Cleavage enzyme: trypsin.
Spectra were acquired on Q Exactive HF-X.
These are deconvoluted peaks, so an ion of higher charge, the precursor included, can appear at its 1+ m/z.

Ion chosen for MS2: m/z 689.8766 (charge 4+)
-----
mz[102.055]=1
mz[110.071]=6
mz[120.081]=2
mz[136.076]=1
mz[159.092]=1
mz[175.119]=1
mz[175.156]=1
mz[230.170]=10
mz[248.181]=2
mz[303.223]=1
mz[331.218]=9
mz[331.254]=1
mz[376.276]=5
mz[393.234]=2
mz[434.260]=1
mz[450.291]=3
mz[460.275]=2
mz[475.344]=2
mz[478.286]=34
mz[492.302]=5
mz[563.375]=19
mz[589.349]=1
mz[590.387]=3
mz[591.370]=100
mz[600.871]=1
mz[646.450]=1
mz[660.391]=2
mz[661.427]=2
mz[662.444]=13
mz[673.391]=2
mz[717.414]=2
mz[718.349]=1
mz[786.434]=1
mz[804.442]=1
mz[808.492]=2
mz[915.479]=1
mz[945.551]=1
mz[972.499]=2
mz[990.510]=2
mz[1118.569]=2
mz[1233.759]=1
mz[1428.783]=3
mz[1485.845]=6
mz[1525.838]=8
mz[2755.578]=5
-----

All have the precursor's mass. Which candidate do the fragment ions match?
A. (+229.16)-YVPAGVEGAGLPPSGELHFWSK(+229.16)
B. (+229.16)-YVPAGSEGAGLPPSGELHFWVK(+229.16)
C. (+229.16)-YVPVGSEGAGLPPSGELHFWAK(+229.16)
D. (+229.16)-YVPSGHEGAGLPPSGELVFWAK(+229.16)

Choice B, (+229.16)-YVPAGSEGAGLPPSGELHFWVK(+229.16).

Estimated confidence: 99%
Interpreted peaks: 376.28 y1, 475.34 y2, 661.43 y3, 331.22 y3 2+, 808.49 y4, 945.55 y5, 1428.78 y10, 1525.84 y11, 393.23 b1, 492.30 b2, 589.35 b3, 660.39 b4, 717.41 b5, 804.44 b6, 990.51 b8, 1118.57 b10, 786.43 b6-H2O, 915.48 b7-H2O, 972.50 b8-H2O, 102.06 E immonium, 110.07 H immonium, 120.08 F immonium, 136.08 Y immonium, 159.09 W immonium, 230.17 cleaved tag